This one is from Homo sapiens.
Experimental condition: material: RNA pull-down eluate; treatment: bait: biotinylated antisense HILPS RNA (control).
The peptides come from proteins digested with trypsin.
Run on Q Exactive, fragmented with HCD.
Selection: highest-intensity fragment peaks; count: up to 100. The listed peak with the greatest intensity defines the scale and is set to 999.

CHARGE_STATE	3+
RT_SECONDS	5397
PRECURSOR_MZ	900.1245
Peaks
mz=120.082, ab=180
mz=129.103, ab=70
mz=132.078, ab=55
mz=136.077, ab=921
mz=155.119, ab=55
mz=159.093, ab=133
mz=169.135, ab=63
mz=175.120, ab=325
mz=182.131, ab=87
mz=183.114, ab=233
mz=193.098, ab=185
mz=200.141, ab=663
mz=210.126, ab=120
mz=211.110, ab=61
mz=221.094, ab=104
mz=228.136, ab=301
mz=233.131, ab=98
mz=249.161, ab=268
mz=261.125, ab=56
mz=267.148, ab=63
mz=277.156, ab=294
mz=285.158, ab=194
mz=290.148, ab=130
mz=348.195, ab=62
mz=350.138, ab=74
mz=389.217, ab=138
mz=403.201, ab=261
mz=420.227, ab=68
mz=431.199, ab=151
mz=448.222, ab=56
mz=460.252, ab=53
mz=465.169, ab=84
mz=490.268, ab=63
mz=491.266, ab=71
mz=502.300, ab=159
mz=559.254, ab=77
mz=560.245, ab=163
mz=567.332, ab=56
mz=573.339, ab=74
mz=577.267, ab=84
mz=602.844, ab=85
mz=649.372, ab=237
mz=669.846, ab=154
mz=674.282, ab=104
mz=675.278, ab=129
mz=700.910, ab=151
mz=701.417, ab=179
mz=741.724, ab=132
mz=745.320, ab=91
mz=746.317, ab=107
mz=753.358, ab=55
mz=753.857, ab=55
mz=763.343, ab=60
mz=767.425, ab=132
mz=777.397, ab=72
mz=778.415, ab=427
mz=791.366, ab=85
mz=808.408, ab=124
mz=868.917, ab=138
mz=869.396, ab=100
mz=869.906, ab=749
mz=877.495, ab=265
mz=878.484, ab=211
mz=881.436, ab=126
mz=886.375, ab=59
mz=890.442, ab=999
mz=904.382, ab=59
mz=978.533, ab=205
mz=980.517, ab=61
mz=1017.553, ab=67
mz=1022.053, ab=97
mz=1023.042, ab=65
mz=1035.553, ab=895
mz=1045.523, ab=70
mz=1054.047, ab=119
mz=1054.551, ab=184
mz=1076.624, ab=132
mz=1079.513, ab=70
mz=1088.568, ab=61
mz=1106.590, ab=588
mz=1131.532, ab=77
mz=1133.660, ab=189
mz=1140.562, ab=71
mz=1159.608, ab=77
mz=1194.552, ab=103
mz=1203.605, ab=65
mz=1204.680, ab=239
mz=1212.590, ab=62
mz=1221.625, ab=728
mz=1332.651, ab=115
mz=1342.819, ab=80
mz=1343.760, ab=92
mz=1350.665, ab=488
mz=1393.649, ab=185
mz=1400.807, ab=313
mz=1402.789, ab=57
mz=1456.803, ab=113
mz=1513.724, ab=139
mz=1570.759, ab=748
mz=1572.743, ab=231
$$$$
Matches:
1. IYAEDPSNNFM(ox)PVAGPLVH(cam)LSTPR	0.40
Measured neutral mass: 2697.352 Da
Peaks accounted for: imm(Y) (136.077) | y1+ (175.120) | y13+ (1400.807) | internal-VAG (228.136) | b2+ (277.156) | a2+ (249.161) | y11+ (1204.680) | y10+ (1133.660) | y19++ iso1 (1054.551) | imm(F) (120.082) | y13++ iso1 (701.417) | y13++ (700.910) | y6+ (767.425) | y9+ (1076.624) | y19++ (1054.047) | y19-CH4SO++ (1022.053) | y11++ (602.844) | y5+ (573.339) | y19-NH3++ (1045.523) | b3+ (348.195) | y10++ (567.332) | y4+ (460.252)